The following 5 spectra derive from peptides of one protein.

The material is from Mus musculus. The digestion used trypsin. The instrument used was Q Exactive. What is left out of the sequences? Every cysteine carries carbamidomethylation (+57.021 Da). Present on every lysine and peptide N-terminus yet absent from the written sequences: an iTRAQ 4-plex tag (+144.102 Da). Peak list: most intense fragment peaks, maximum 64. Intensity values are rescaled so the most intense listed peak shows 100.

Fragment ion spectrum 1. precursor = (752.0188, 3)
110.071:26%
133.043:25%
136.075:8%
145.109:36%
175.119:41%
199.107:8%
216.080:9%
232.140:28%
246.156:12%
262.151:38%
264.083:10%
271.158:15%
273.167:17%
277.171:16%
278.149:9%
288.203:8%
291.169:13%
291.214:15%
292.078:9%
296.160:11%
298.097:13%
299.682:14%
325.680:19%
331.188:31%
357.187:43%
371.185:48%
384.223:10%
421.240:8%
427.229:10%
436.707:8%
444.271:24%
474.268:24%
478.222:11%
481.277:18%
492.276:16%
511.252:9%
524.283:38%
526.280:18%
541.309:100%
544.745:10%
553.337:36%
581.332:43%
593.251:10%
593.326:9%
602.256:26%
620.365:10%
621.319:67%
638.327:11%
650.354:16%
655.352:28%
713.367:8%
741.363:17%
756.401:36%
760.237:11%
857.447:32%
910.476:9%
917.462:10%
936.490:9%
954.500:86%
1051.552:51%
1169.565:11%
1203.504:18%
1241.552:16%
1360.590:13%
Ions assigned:
175.119 y1 +R
246.156 y2 +A
541.309 y5 +PPT
271.158 y5^2+
655.352 y6 +N
756.401 y7 +T
857.447 y8 +T
954.500 y9 +P
1051.552 y10 +P
526.280 y10^2+
331.188 b1 +W
444.271 b2 +L
581.332 b3 +H
291.169 b3^2+
741.363 b4 +C
371.185 b4^2+
436.707 b5^2+ +M
544.745 b7^2+ +TD
1203.504 b8 +D
602.256 b8^2+
427.229 y4-NH3
524.283 y5-NH3
262.151 y5-H2O^2+
638.327 y6-NH3
936.490 y9-H2O
478.222 b6-H2O^2+
593.251 b8-H2O^2+
553.337 a3
713.367 a4
199.107 internal-PT
264.083 internal-CM-CO
278.149 internal-PPT-H2O
292.078 internal-CM
296.160 internal-PPT
298.097 internal-HC
511.252 internal-PPTTN
110.071 imm H
133.043 imm C(cam)
145.109 whole tag
Match: WLHCMTDDPPTTNPPTAR, high, 99%

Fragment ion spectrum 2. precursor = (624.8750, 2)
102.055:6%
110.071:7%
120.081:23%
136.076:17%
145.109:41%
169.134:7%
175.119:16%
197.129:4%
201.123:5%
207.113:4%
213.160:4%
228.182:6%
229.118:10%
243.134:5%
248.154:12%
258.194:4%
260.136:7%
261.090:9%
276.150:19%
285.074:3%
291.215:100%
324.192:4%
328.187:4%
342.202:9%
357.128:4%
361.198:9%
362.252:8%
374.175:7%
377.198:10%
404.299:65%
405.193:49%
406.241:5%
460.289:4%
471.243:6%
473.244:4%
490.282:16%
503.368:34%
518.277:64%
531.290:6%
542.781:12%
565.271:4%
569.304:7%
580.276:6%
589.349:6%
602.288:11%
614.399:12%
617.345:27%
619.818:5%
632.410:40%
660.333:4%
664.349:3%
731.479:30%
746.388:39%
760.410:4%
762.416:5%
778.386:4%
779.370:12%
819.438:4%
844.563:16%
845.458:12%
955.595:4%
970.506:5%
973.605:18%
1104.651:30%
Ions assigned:
291.215 y1 +K
404.299 y2 +L
503.368 y3 +V
632.410 y4 +E
731.479 y5 +V
844.563 y6 +L
973.605 y7 +E
276.150 b1 +M
405.193 b2 +E
518.277 b3 +L
617.345 b4 +V
746.388 b5 +E
845.458 b6 +V
614.399 y4-H2O
955.595 y7-H2O
248.154 a1
377.198 a2
490.282 a3
589.349 a4
201.123 internal-VE-CO
213.160 internal-LV
229.118 internal-VE
243.134 internal-EL
324.192 internal-ELV-H2O
328.187 internal-VEV
342.202 internal-ELV
471.243 internal-ELVE
102.055 imm E
145.109 whole tag
Match: MELVEVLK, high, 99%

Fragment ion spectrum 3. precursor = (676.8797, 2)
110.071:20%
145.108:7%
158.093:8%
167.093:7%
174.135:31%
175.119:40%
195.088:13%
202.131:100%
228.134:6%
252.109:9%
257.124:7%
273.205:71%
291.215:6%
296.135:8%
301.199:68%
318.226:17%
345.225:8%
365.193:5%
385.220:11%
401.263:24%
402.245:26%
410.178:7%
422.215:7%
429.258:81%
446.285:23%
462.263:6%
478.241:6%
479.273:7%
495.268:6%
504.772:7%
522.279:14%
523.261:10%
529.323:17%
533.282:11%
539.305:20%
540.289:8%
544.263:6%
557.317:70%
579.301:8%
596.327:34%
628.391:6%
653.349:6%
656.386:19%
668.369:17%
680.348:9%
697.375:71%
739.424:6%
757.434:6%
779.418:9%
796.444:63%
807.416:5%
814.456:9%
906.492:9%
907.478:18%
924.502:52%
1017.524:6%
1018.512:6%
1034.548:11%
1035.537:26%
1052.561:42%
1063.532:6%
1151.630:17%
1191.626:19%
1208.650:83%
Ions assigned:
175.119 y1 +R
345.225 y3 +GL
402.245 y4 +G
539.305 y5 +H
596.327 y6 +G
697.375 y7 +T
796.444 y8 +V
924.502 y9 +Q
1052.561 y10 +Q
1151.630 y11 +V
202.131 b1 +G
301.199 b2 +V
429.258 b3 +Q
557.317 b4 +Q
656.386 b5 +V
757.434 b6 +T
814.456 b7 +G
504.772 b9^2+ +HG
533.282 b10^2+ +G
158.093 y1-NH3
385.220 y4-NH3
522.279 y5-NH3
579.301 y6-NH3
680.348 y7-NH3
779.418 y8-NH3
906.492 y9-H2O
907.478 y9-NH3
1034.548 y10-H2O
1035.537 y10-NH3
540.289 b4-NH3
739.424 b6-H2O
174.135 a1
273.205 a2
401.263 a3
529.323 a4
628.391 a5
668.369 p-NH3^2+
167.093 internal-GH-CO
195.088 internal-GH
228.134 internal-VQ
252.109 internal-GHG
257.124 internal-QQ
296.135 internal-TGH
365.193 internal-HGGL
110.071 imm H
145.108 whole tag
Match: GVQQVTGHGGLR, high, 99%

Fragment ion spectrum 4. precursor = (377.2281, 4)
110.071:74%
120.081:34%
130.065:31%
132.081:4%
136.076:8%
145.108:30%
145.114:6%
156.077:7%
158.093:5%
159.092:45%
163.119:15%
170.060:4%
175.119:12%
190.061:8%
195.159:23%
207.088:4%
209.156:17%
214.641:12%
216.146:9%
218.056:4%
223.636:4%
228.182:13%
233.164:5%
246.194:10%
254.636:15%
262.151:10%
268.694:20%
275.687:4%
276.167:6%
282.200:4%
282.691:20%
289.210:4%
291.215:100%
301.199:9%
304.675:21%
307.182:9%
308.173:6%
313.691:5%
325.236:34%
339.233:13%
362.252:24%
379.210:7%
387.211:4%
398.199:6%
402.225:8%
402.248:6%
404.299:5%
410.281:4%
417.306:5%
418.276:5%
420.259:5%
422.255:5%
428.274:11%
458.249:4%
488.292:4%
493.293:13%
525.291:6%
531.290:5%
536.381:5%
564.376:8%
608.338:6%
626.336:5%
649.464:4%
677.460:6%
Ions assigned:
291.215 y1 +K
428.274 y2 +H
214.641 y2^2+
417.306 b1 +K
209.156 b1^2+
564.376 b2 +F
282.691 b2^2+
677.460 b3 +I
339.233 b3^2+
525.291 y3-NH3
626.336 y4-NH3
536.381 a2
649.464 a3
110.071 imm H
120.081 imm F
159.092 imm W
145.108 whole tag
Match: KFIWTNHK, high, 98%

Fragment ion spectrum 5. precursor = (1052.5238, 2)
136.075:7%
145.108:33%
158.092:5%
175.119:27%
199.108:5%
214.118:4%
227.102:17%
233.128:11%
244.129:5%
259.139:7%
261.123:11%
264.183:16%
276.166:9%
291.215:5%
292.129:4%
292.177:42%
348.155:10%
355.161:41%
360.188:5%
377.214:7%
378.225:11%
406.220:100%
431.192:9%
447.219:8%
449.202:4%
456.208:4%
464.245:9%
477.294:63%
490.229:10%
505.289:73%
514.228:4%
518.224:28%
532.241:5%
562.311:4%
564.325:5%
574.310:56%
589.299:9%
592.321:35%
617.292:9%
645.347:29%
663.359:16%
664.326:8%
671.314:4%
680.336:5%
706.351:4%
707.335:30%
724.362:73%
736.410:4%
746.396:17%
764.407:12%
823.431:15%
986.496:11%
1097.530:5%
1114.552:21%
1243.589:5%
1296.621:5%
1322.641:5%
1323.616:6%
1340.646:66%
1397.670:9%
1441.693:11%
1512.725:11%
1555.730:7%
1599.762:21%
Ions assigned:
175.119 y1 +R
276.166 y2 +T
377.214 y3 +T
464.245 y4 +S
724.362 y6 +PY
823.431 y7 +V
986.496 y8 +Y
1114.552 y9 +Q
1243.589 y10 +E
1340.646 y11 +P
1441.693 y12 +T
1512.725 y13 +A
1599.762 y14 +S
292.177 b1 +F
406.220 b2 +N
505.289 b3 +V
592.321 b4 +S
663.359 b5 +A
764.407 b6 +T
158.092 y1-NH3
259.139 y2-NH3
360.188 y3-NH3
447.219 y4-NH3
706.351 y6-H2O
707.335 y6-NH3
1097.530 y9-NH3
1322.641 y11-H2O
1323.616 y11-NH3
574.310 b4-H2O
645.347 b5-H2O
746.396 b6-H2O
264.183 a1
378.225 a2
477.294 a3
564.325 a4
736.410 a6
199.108 internal-TP
214.118 internal-NV
227.102 internal-PE
233.128 internal-PY-CO
261.123 internal-PY
292.129 internal-QY
348.155 internal-PYS
355.161 internal-PEQ
449.202 internal-PYST
456.208 internal-TPEQ
518.224 internal-PEQY
617.292 internal-PEQYV
136.075 imm Y
145.108 whole tag
Match: FNVSATPEQYVPYSTTR, high, 99%

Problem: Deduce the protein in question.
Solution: NADH dehydrogenase [ubiquinone] 1 alpha subcomplex subunit 12 (Ndufa12, Q7TMF3).

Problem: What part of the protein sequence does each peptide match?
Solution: MELVEVLK (1-8), GVQQVTGHGGLR (10-21), WLHCMTDDPPTTNPPTAR (89-106), KFIWTNHK (107-114), FNVSATPEQYVPYSTTR (115-131).

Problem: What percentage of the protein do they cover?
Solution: covered=63; length=145 residues; coverage=43%